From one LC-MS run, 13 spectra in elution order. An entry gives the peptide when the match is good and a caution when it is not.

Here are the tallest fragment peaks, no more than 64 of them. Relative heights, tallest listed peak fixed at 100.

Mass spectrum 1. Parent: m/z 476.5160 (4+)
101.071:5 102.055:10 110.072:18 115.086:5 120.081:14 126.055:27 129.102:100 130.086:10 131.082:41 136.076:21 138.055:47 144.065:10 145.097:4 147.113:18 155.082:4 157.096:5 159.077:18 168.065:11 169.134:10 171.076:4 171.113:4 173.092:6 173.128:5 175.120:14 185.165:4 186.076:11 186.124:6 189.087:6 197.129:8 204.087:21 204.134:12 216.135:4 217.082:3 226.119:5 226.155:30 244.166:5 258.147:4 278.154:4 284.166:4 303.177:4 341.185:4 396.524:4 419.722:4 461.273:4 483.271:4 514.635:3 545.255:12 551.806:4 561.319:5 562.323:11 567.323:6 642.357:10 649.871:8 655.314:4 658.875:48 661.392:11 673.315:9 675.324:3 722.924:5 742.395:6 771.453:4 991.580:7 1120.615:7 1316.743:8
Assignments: 147.113 (y1 +K), 204.134 (y2 +G), 461.273 (y5 +TGV), 562.323 (y6 +T), 661.392 (y7 +V), 991.580 (y10 +TTK), 1120.615 (y11 +E), 1316.743 (y13 +PV), 658.875 (y13(2+)), 722.924 (y14(2+) +K), 771.453 (y15(2+) +P), 514.635 (y15(3+)), 159.077 (b2 +SA), 129.102 (y1-H2O), 130.086 (y1-NH3), 186.124 (y2-H2O), 551.806 (y11-H2O(2+)), 649.871 (y13-H2O(2+)), 561.319 (b11-NH3(2+)), 131.082 (a2), 138.055 (HexNAc fragment), 144.065 (HexNAc fragment), 168.065 (HexNAc-2H2O), 186.076 (HexNAc-H2O), 204.087 (HexNAc), 567.323 (Y0(3+)), 157.096 (int(GV)), 169.134 (int(PV-CO)), 197.129 (int(PV)), 226.155 (int(PK)), 258.147 (int(TGV)), 102.055 (imm. E)
Peptide: SAPKPVETTKVTTGVGK with O-linked sugar of composition HexNAc1 (+203.079 Da) (unlocalised) (0.90)
Measured neutral mass: 1902.035 Da

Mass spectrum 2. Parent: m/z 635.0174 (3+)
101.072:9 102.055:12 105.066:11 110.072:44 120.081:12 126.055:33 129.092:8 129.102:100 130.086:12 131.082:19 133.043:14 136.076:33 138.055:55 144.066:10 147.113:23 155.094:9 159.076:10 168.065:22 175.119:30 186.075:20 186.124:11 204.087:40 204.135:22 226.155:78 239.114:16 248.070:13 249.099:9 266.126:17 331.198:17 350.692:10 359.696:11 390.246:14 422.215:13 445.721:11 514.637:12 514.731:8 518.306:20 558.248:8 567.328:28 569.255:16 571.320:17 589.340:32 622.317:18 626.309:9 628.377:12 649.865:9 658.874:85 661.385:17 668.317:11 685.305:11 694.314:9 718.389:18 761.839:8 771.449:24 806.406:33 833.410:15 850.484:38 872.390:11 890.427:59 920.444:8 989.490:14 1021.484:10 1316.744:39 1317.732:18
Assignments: -
Peptide: no peptide assigned
Measured neutral mass: 1902.030 Da

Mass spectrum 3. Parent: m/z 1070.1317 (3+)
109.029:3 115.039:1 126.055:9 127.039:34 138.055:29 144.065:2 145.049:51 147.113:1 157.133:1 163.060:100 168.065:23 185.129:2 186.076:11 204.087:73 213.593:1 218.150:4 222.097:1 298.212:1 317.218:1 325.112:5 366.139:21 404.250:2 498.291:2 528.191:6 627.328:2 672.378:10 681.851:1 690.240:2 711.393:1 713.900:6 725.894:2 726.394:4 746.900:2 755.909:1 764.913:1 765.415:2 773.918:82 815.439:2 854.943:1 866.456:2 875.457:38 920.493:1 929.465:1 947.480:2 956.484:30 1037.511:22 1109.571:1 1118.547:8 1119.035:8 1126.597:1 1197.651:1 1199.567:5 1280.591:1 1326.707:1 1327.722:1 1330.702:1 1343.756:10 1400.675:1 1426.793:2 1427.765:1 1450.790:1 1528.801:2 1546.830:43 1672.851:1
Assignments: 147.113 (y1 +K), 218.150 (y2 +A), 317.218 (y3 +V), 404.250 (y4 +S), 185.129 (b2 +AI), 298.212 (b3 +I), 498.291 (b5 +EA), 627.328 (b6 +E), 1197.651 (b12), 157.133 (a2), 138.055 (HexNAc fragment), 144.065 (HexNAc fragment), 168.065 (HexNAc-2H2O), 186.076 (HexNAc-H2O), 204.087 (HexNAc), 366.139 (HexHexNAc), 528.191 (Hex2HexNAc), 672.378 (Y0(2+)), 773.918 (Y1(2+)), 875.457 (Y2(2+)), 956.484 (Y3(2+)), 1037.511 (Y4(2+)), 1118.547 (Y5(2+)), 1343.756 (Y0), 1546.830 (Y1)
Peptide: AIIEAEKN[Glycan:HexNAc2Hex9]ASVAK (0.90)
Measured neutral mass: 3207.373 Da; Order not fixed by the main ion series: A1-I2, E4-A5, K7-A9

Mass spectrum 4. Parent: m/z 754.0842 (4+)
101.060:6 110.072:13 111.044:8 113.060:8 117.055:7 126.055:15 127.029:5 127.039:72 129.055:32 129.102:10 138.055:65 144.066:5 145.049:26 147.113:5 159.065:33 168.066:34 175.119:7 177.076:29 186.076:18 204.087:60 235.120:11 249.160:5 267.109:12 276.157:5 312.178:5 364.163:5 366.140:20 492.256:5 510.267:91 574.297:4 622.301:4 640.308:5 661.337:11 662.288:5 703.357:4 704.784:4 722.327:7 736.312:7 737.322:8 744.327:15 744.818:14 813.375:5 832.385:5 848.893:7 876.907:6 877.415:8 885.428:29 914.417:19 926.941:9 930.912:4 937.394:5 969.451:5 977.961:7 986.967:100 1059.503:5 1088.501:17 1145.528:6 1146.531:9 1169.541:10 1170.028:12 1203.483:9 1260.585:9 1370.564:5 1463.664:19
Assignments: 147.113 (y1 +K), 276.157 (y2 +E), 510.267 (y4 +PH), 914.417 (y8), 1260.585 (b12), 129.102 (y1-H2O), 492.256 (y4-H2O), 249.160 (a2), 138.055 (HexNAc fragment), 144.066 (HexNAc fragment), 168.066 (HexNAc-2H2O), 186.076 (HexNAc-H2O), 204.087 (HexNAc), 366.140 (HexHexNAc), 885.428 (Y0(2+)), 986.967 (Y1(2+)), 1088.501 (Y2(2+)), 1169.541 (Y3(2+)), 235.120 (int(PH)), 267.109 (int(HE)), 364.163 (int(PHE)), 110.072 (imm. H)
Peptide: LYAGSHNISTTDPHEK plus an N-glycan near 1241 Da; its composition is open, taking the precursor as the M+2 isotope peak (0.90)
Measured neutral mass: 3012.308 Da

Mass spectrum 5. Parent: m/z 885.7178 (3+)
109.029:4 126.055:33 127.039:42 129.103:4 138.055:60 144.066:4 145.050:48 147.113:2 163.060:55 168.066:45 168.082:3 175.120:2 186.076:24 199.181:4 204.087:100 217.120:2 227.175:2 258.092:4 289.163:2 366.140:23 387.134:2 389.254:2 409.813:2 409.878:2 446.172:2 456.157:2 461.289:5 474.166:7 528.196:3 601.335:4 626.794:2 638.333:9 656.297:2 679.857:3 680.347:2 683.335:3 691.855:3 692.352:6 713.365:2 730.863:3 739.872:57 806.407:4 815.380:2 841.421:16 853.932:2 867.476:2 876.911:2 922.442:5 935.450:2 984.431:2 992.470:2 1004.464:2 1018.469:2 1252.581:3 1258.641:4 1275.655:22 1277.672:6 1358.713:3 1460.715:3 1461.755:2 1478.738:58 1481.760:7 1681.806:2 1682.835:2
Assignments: 147.113 (y1 +K), 461.289 (y3 +WK), 806.407 (y6 +TED), 935.450 (y7 +E), 227.175 (b2 +LI), 815.380 (b7), 129.103 (y1-H2O), 984.431 (b8-NH3), 199.181 (a2), 138.055 (HexNAc fragment), 144.066 (HexNAc fragment), 168.066 (HexNAc-2H2O), 186.076 (HexNAc-H2O), 204.087 (HexNAc), 366.140 (HexHexNAc), 528.196 (Hex2HexNAc), 638.333 (Y0(2+)), 739.872 (Y1(2+)), 841.421 (Y2(2+)), 922.442 (Y3(2+)), 1275.655 (Y0), 1478.738 (Y1)
Peptide: LIN[Glycan:HexNAc2Hex6]ETEDWKK as its M+1 isotope (0.90)
Measured neutral mass: 2654.132 Da (M+1 peak); Order not fixed by the main ion series: T5-D7, W8-K9

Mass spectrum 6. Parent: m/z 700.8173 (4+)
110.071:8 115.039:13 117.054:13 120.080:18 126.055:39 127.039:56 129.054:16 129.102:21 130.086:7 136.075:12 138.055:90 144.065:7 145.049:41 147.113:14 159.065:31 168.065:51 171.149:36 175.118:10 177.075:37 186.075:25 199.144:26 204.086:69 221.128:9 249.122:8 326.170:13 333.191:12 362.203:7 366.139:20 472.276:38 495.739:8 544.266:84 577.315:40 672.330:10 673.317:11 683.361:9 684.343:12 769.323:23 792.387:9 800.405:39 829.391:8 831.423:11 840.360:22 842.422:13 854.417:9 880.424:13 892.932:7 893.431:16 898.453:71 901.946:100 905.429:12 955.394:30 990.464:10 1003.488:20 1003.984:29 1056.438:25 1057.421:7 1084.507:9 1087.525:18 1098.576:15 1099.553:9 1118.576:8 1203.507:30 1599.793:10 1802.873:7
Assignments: 147.113 (y1 +K), 333.191 (y2 +W), 577.315 (y4 +PF), 898.453 (y7 +PSH), 1098.576 (y9 +TV), 129.102 (y1-H2O), 130.086 (y1-NH3), 684.343 (b6-H2O), 138.055 (HexNAc fragment), 144.065 (HexNAc fragment), 168.065 (HexNAc-2H2O), 186.075 (HexNAc-H2O), 204.086 (HexNAc), 366.139 (HexHexNAc), 800.405 (Y0(2+)), 901.946 (Y1(2+)), 1003.488 (Y2(2+)), 1084.507 (Y3(2+)), 1599.793 (Y0), 1802.873 (Y1), 110.071 (imm. H), 120.080 (imm. F), 1003.984 (Y2(2+) M+1)
Peptide: KC[Carbamidomethyl]NVTVPSHPFWK plus an N-glycan near 1200 Da; its composition is open (0.90)
Measured neutral mass: 2799.240 Da

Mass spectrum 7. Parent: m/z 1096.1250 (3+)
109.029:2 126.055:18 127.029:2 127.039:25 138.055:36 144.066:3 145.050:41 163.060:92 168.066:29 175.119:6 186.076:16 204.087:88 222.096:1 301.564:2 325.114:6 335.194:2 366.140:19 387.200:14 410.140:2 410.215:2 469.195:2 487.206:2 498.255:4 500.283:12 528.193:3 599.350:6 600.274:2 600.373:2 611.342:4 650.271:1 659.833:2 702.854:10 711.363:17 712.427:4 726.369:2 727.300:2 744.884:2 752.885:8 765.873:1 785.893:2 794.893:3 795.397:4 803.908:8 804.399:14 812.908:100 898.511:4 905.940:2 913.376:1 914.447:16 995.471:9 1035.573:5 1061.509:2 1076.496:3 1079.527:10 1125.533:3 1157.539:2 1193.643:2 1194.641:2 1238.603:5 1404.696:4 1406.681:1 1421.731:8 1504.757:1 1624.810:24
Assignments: 175.119 (y1 +R), 387.200 (y3 +PD), 500.283 (y4 +L), 599.350 (y5 +V), 712.427 (y6 +I), 898.511 (y7 +W), 1035.573 (y8 +H), 1193.643 (y10 +GT), 138.055 (HexNAc fragment), 144.066 (HexNAc fragment), 168.066 (HexNAc-2H2O), 186.076 (HexNAc-H2O), 204.087 (HexNAc), 366.140 (HexHexNAc), 528.193 (Hex2HexNAc), 711.363 (Y0(2+)), 812.908 (Y1(2+)), 914.447 (Y2(2+)), 995.471 (Y3(2+)), 1076.496 (Y4(2+)), 1157.539 (Y5(2+)), 1421.731 (Y0), 1624.810 (Y1), 1194.641 (y10 M+1)
Peptide: NN[Glycan:HexNAc2Hex9]GTHWIVLPDR (0.90)
Measured neutral mass: 3285.353 Da; Order not fixed by the main ion series: G3-T4, P10-D11

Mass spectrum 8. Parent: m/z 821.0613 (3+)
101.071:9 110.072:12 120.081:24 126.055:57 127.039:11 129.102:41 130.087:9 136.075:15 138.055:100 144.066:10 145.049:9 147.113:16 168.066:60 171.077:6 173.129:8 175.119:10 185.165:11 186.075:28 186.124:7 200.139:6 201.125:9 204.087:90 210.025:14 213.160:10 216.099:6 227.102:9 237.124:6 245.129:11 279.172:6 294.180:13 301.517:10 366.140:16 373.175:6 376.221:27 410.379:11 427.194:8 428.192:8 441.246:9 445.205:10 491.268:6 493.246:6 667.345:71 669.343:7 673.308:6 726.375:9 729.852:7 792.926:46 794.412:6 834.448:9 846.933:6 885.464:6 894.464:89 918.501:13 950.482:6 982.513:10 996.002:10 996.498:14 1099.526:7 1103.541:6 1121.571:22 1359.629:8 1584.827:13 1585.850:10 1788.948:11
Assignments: 147.113 (y1 +K), 294.180 (y2 +F), 441.246 (y3 +F), 667.345 (y5 +PE), 982.513 (y8 +TTI), 918.501 (b9), 129.102 (y1-H2O), 130.087 (y1-NH3), 138.055 (HexNAc fragment), 144.066 (HexNAc fragment), 168.066 (HexNAc-2H2O), 186.075 (HexNAc-H2O), 204.087 (HexNAc), 366.140 (HexHexNAc), 792.926 (Y0(2+)), 894.464 (Y1(2+)), 996.002 (Y2(2+)), 1584.827 (Y0), 227.102 (int(PE)), 120.081 (imm. F), 996.498 (Y2(2+) M+1)
Peptide: KVGGNFTTIPEFFK, glycosylated (about 876 Da of glycan, composition uncertain) (0.90)
Measured neutral mass: 2460.162 Da

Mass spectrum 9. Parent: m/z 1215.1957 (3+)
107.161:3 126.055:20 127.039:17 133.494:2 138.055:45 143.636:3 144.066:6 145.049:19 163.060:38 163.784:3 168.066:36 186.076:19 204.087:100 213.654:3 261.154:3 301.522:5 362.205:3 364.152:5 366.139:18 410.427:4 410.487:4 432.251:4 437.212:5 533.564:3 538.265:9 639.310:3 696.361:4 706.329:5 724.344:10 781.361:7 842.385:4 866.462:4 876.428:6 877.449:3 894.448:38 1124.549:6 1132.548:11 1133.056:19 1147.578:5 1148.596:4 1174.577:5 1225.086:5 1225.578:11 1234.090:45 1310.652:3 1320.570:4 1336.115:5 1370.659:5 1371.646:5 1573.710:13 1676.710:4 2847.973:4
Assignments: 261.154 (y2 +NK), 362.205 (y3 +T), 639.310 (y5 +NY), 1370.659 (y12), 437.212 (b4), 538.265 (b5 +T), 724.344 (b6 +W), 781.361 (b7 +G), 894.448 (b8 +L), 1147.578 (b11 +PGV), 1310.652 (b12 +Y), 706.329 (b6-H2O), 876.428 (b8-H2O), 138.055 (HexNAc fragment), 144.066 (HexNAc fragment), 168.066 (HexNAc-2H2O), 186.076 (HexNAc-H2O), 204.087 (HexNAc), 366.139 (HexHexNAc), 1132.548 (Y0(2+)), 1234.090 (Y1(2+)), 1133.056 (Y0(2+) M+1)
Peptide: LGEHTWGLPGVYDTVN[Glycan:HexNAc2Hex6]YTNK as its M+1 isotope (0.90)
Measured neutral mass: 3642.565 Da (M+1 peak); Order not fixed by the main ion series: L1-H4, P9-V11, D13-V15, N16-Y17, N19-K20

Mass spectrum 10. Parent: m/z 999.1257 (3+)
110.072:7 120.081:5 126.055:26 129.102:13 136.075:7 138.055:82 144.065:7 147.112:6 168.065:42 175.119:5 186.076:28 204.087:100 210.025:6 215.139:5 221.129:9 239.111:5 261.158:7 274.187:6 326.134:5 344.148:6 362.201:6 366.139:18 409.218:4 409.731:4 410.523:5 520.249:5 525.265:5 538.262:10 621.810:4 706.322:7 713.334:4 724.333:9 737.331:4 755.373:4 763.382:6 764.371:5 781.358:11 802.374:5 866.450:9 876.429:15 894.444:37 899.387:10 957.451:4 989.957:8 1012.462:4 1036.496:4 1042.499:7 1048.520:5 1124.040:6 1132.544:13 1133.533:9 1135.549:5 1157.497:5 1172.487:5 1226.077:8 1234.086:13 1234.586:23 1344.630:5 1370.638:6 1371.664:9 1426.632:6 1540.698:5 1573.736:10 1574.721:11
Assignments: 147.112 (y1 +K), 261.158 (y2 +N), 362.201 (y3 +T), 525.265 (y4 +Y), 1370.638 (y12), 538.262 (b5), 724.333 (b6 +W), 781.358 (b7 +G), 894.444 (b8 +L), 1048.520 (b10 +PG), 713.334 (b13(2+) +VYD), 129.102 (y1-H2O), 520.249 (b5-H2O), 706.322 (b6-H2O), 876.429 (b8-H2O), 866.450 (a8), 138.055 (HexNAc fragment), 144.065 (HexNAc fragment), 168.065 (HexNAc-2H2O), 186.076 (HexNAc-H2O), 204.087 (HexNAc), 366.139 (HexHexNAc), 755.373 (Y0(3+)), 1132.544 (Y0(2+)), 1234.086 (Y1(2+)), 239.111 (int(HT)), 110.072 (imm. H), 136.075 (imm. Y), 1234.586 (Y1(2+) M+1)
Peptide: LGEHTWGLPGVYDTVN[Glycan:HexNAc2Hex2]YTNK as its M+1 isotope (0.90)
Measured neutral mass: 2994.355 Da (M+1 peak); Order not fixed by the main ion series: L1-T5, P9-G10, V11-D13, T14-N16

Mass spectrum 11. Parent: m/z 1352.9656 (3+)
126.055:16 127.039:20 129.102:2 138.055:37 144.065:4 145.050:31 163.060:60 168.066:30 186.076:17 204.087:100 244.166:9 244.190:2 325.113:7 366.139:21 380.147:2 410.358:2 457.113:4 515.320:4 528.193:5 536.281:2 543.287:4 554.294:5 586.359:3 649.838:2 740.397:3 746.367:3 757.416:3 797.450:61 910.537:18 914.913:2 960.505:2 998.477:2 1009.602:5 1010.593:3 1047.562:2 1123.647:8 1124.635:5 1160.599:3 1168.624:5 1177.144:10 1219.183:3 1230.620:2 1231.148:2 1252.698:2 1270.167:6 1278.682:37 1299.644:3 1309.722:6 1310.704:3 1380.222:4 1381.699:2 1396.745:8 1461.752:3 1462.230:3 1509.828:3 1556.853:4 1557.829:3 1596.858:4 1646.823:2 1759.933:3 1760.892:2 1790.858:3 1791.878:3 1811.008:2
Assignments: 244.166 (y2 +PK), 515.320 (y5 +GTL), 586.359 (y6 +A), 797.450 (y8 +PN), 910.537 (y9 +I), 1009.602 (y10 +V), 1123.647 (y11 +N), 1309.722 (y12 +W), 1396.745 (y13 +S), 1509.828 (y14 +L), 1596.858 (y15 +S), 1811.008 (y17 +TL), 543.287 (b5), 757.416 (b7 +TL), 1556.853 (b14), 129.102 (y1-H2O), 1124.635 (y21-H2O(2+)), 740.397 (b7-NH3), 138.055 (HexNAc fragment), 144.065 (HexNAc fragment), 168.066 (HexNAc-2H2O), 186.076 (HexNAc-H2O), 204.087 (HexNAc), 366.139 (HexHexNAc), 528.193 (Hex2HexNAc), 1177.144 (Y0(2+)), 1278.682 (Y1(2+)), 1380.222 (Y2(2+)), 554.294 (int(PNAGTL))
Peptide: SNKN[Glycan:HexNAc2Hex8]VTLSLSWNVIPNAGTLPK as its M+1 isotope (0.90)
Measured neutral mass: 4055.875 Da (M+1 peak); Order not fixed by the main ion series: S1-V5, T6-L7, P15-N16, G18-L20, P21-K22

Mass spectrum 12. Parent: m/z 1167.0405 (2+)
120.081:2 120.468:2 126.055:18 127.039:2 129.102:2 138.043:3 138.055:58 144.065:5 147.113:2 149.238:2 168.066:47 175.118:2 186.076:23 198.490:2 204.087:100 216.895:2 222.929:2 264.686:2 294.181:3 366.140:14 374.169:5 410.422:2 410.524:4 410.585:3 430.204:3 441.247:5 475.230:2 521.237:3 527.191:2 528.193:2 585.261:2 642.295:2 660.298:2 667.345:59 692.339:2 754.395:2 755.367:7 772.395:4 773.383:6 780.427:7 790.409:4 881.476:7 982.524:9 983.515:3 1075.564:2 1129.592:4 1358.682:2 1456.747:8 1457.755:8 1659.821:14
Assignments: 147.113 (y1 +K), 294.181 (y2 +F), 441.247 (y3 +F), 667.345 (y5 +PE), 780.427 (y6 +I), 881.476 (y7 +T), 982.524 (y8 +T), 1129.592 (y9 +F), 475.230 (b5), 790.409 (b8 +TTI), 660.298 (b7-NH3), 772.395 (b8-H2O), 773.383 (b8-NH3), 129.102 (a2), 138.055 (HexNAc fragment), 144.065 (HexNAc fragment), 168.066 (HexNAc-2H2O), 186.076 (HexNAc-H2O), 204.087 (HexNAc), 366.140 (HexHexNAc), 528.193 (Hex2HexNAc), 1456.747 (Y0), 1659.821 (Y1), 374.169 (int(PEF)), 521.237 (int(PEFF)), 120.081 (imm. F), 1457.755 (Y0 M+1)
Peptide: VGGNFTTIPEFFK with an N-glycan of about 876 Da, composition not settled (0.90)
Measured neutral mass: 2332.066 Da

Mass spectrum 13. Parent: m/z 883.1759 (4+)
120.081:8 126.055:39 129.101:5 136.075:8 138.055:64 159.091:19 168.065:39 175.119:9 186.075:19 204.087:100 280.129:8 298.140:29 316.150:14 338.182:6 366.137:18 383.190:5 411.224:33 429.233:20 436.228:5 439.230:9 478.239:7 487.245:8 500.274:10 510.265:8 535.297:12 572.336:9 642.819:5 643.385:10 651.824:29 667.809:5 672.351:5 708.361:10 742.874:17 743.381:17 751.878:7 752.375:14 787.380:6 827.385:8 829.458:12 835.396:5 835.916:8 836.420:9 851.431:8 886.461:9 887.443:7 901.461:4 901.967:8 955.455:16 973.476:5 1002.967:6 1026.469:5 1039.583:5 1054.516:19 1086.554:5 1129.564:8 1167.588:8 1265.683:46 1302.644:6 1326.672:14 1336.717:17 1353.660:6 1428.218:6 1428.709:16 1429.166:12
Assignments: 175.119 (y1 +R), 338.182 (y2 +Y), 439.230 (y3 +T), 510.265 (y4 +A), 752.375 (y6 +QN), 851.431 (y7 +V), 436.228 (b5), 535.297 (b6 +V), 672.351 (b7 +H), 787.380 (b8 +D), 886.461 (b9 +V), 973.476 (b10 +S), 487.245 (b10(2+)), 1086.554 (b11 +I), 1302.644 (b13 +TD), 651.824 (b13(2+)), 708.361 (b14(2+) +L), 751.878 (b15(2+) +S), 901.461 (b17(2+) +WL), 478.239 (b10-H2O(2+)), 642.819 (b13-H2O(2+)), 742.874 (b15-H2O(2+)), 835.916 (b16-H2O(2+)), 138.055 (HexNAc fragment), 168.065 (HexNAc-2H2O), 186.075 (HexNAc-H2O), 204.087 (HexNAc), 366.137 (HexHexNAc), 1326.672 (Y0(2+)), 1428.218 (Y1(2+)), 298.140 (int(DLS-H2O)), 316.150 (int(DLS)), 136.075 (imm. Y), 159.091 (imm. W), 743.381 (b15-H2O(2+) M+1), 836.420 (b16-H2O(2+) M+1), 901.967 (b17(2+) M+1), 1428.709 (Y1(2+) M+1)
Peptide: GGALHVHDVSITDLSWLVQNATYR carrying about 876 Da of N-glycan of unsettled composition, taking the precursor as the M+1 isotope peak (0.90)
Measured neutral mass: 3528.674 Da

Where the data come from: Species sampled: Dreissena rostriformis bugensis. Recorded for this sample: material: digestive gland. Proteins were digested with trypsin. Analysis was carried out on Q Exactive HF-X.